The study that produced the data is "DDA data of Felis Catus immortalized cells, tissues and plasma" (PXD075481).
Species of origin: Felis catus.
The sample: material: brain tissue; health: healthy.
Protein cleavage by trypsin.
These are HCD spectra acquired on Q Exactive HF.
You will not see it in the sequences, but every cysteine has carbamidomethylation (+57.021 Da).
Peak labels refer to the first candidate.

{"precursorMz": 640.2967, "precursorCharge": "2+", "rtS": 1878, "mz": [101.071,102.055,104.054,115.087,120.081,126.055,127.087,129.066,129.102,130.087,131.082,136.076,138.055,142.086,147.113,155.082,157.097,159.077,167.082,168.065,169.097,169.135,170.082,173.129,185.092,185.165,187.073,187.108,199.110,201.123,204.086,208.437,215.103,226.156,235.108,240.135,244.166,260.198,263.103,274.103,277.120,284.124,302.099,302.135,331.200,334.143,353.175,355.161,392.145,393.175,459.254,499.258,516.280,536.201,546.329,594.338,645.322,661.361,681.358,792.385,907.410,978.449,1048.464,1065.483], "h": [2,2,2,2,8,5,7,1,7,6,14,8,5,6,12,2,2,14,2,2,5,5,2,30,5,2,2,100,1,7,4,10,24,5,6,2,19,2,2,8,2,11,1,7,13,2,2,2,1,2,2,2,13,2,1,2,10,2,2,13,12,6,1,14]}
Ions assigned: 147.11 -> y1; 244.17 -> y2; 331.20 -> y3; 459.25 -> y4; 516.28 -> y5; 645.32 -> y6; 792.39 -> y7; 907.41 -> y8; 978.45 -> y9; 1065.48 -> y10; 215.10 -> b2; 302.14 -> b3; 129.10 -> y1-H2O; 130.09 -> y1-NH3; 226.16 -> y2-H2O; 499.26 -> y5-NH3; 1048.46 -> y10-NH3; 284.12 -> b3-H2O; 355.16 -> b4-H2O; 187.11 -> a2; 131.08 -> internal SA-CO; 157.10 -> internal SP-CO; 159.08 -> internal SA; 167.08 -> internal SP-H2O; 185.09 -> internal SP; 187.07 -> internal AD; 235.11 -> internal DF-CO; 263.10 -> internal DF; 274.10 -> internal SAD; 277.12 -> internal FE; 334.14 -> internal ADF; 392.15 -> internal DFE; 101.07 -> immonium Q; 102.06 -> immonium E; 120.08 -> immonium F
Proposed peptides:
1. DVSADFEGQSPK [0.99]
PTMs: none | Formula: C54H82N14O22 | Error: +4.7 ppm | Bond coverage: 10 of 11 | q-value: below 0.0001 | Observed mass: 1278.579 Da | Stretches of unproven order: D1-V2